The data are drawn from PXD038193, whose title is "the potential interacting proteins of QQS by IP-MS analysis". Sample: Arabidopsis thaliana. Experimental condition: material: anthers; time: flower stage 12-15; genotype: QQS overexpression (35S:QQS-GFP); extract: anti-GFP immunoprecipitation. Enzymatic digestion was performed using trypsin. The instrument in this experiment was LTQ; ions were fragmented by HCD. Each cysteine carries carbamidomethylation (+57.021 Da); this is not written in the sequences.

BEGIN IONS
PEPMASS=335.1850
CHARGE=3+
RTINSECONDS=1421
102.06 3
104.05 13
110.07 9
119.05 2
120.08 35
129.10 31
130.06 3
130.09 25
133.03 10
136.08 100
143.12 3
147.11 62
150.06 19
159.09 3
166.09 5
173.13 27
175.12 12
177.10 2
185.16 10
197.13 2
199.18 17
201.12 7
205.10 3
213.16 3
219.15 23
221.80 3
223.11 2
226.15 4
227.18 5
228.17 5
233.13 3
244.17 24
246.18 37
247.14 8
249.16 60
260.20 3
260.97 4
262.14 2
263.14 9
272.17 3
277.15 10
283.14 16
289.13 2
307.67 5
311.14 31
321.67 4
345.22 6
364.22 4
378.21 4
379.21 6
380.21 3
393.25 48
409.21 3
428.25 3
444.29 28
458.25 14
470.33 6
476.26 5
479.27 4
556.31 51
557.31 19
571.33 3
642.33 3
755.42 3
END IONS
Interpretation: unidentified